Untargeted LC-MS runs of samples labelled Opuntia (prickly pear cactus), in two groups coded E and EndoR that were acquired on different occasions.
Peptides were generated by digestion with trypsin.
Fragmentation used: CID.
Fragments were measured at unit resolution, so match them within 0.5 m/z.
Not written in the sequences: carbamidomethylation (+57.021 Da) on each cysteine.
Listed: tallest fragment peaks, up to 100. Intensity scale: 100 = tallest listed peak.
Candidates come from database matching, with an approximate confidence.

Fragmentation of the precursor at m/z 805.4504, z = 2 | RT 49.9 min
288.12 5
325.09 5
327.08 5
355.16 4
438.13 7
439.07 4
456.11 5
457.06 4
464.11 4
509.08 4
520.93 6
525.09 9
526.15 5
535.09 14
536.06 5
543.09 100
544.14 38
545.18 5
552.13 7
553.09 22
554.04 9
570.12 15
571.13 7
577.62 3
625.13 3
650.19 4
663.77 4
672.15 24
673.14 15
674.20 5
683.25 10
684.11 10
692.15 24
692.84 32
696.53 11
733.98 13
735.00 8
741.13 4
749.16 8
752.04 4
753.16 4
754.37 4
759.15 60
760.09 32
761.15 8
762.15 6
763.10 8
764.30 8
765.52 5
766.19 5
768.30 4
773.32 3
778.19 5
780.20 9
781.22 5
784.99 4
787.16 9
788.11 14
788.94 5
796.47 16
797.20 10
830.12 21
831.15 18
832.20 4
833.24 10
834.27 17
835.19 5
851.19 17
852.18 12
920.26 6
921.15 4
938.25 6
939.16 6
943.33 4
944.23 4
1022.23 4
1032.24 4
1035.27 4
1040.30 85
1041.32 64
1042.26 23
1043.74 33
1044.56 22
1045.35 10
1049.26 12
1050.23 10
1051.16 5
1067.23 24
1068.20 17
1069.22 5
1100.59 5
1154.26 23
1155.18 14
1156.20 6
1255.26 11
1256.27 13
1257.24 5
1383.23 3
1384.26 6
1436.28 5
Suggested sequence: LIGATNPLASEPGTIR (0.50) or IIGATNPLASEPGTIR (0.50)
Peak assignments (first sequence): 543.09: y_5, 672.15: y_6 +E, 759.15: y_7 +S, 830.12: y_8 +A, 943.33: y_9 +L, 1040.30: y_10 +P, 1154.26: y_11 +N, 577.62: y_11²⁺, 692.15: y_14²⁺ +GAT, 749.16: y_15²⁺ +I, 456.11: b_5, 570.12: b_6 +N, 780.20: b_8 +PL, 851.19: b_9 +A, 938.25: b_10 +S, 1067.23: b_11 +E, 525.09: y_5-H2O, 741.13: y_7-H2O, 1022.23: y_10-H2O, 683.25: y_14-H2O²⁺, 438.13: b_5-H2O, 552.13: b_6-H2O, 553.09: b_6-NH3, 650.19: b_7-NH3, 763.10: b_8-NH3, 833.24: b_9-H2O, 834.27: b_9-NH3, 920.26: b_10-H2O, 1049.26: b_11-H2O, 327.08: a_4, 796.47: precursor-H2O²⁺, 544.14: y_5 13C, 554.04: b_6-NH3 13C, 571.13: b_6 13C, 760.09: y_7 13C, 781.22: b_8 13C, 835.19: b_9-NH3 13C, 921.15: b_10-H2O 13C, 1041.32: y_10 13C, 1068.20: b_11 13C, 1155.18: y_11 13C